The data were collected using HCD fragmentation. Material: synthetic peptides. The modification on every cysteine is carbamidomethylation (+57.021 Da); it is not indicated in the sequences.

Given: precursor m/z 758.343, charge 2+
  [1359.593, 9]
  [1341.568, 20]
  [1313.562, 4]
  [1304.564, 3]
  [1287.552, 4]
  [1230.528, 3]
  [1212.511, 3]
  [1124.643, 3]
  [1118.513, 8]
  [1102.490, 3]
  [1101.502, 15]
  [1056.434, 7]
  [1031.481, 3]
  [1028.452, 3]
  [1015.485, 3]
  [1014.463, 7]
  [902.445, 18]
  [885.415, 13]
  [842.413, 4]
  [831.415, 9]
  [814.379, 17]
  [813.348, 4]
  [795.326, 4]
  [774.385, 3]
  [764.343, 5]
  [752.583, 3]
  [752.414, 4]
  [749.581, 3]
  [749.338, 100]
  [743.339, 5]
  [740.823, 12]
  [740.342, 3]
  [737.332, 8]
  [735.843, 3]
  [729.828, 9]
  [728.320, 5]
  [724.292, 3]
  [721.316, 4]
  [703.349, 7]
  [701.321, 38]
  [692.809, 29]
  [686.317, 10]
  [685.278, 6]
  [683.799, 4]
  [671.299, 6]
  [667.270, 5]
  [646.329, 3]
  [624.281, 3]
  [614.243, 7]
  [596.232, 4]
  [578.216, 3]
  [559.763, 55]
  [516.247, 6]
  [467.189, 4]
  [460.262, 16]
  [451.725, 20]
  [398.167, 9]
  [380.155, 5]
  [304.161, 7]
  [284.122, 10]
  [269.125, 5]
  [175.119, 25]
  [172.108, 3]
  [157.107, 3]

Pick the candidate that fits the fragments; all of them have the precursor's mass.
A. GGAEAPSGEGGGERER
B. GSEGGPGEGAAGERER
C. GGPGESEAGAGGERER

Option C: GGPGESEAGAGGERER. b and y ions with a match: 12 for A, 12 for B and 23 for C.

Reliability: 0.99
Annotation:
749.338,precursor-H2O++
559.763,y11++
701.321,y14++
692.809,y14-NH3++
175.119,y1+
1341.568,b15+
451.725,y9++
902.445,y9+
814.379,y8-NH3+
460.262,y3+
1101.502,y11-NH3+
885.415,y9-NH3+
686.317,y6-NH3+
284.122,int PGE
831.415,y8+
729.828,y15++
398.167,b5+
1118.513,y11+
1014.463,y10-NH3+
703.349,y6+
304.161,y2+
1056.434,b13+
614.243,b7+
685.278,b8+
516.247,y10++
380.155,b5-H2O+
269.125,b4+
667.270,b8-H2O+
1287.552,y13-NH3+
721.316,y15-NH3++
596.232,b7-H2O+
795.326,b10-H2O+
467.189,b6-H2O+
1212.511,b14+
1031.481,y10+
1230.528,y12-NH3+
774.385,y7+
724.292,b9-H2O+
624.281,y12++
646.329,y5+
157.107,y1-H2O+